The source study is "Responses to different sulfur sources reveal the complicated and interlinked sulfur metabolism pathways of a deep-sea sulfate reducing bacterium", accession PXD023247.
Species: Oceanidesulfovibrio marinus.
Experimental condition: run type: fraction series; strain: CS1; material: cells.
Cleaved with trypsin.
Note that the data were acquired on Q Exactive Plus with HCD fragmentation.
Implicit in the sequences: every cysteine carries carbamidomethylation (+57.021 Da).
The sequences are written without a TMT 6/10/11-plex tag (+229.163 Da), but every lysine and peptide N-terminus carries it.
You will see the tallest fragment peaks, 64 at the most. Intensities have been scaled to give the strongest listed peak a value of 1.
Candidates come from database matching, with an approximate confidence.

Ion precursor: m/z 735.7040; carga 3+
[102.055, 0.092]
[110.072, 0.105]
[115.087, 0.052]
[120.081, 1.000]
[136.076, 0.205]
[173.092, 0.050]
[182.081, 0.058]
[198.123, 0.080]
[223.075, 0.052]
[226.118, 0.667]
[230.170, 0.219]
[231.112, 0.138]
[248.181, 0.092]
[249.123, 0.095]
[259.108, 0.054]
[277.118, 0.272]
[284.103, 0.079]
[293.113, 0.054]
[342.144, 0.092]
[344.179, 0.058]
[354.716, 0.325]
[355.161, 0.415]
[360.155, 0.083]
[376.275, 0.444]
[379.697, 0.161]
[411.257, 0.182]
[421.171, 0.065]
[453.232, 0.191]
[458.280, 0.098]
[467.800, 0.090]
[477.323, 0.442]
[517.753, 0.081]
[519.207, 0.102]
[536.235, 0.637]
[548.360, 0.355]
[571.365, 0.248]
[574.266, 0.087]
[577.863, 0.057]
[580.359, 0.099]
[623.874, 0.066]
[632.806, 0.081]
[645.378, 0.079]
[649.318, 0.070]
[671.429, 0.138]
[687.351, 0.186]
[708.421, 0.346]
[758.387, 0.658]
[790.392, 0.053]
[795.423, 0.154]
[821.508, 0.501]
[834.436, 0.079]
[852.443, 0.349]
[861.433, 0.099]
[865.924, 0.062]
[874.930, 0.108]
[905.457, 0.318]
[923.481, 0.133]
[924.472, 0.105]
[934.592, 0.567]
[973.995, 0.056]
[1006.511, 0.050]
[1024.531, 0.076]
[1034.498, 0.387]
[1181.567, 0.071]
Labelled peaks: 376.275 (y1 +K), 477.323 (y2 +T), 548.360 (y3 +A), 795.423 (y5 +SC), 852.443 (y6 +G), 923.481 (y7 +A), 1024.531 (y8 +T), 574.266 (b3 +DDN), 687.351 (b4 +L), 758.387 (b5 +A), 905.457 (b6 +F), 1034.498 (b7 +E), 1181.567 (b8 +F), 834.436 (y6-H2O), 1006.511 (y8-H2O), 102.055 (imm(E)), 120.081 (imm(F)), 230.170 (tag ion)
Best candidate: DDNLAFEFTAGSCATK (prob. 0.99)
Modified residues: only the fixed ones
Formula: C90[13C]8H151N21[15N]2O32S
Cleavages seen: 12 of 15
Protein's organism: Oceanidesulfovibrio marinus
Observed mass: 2204.090 Da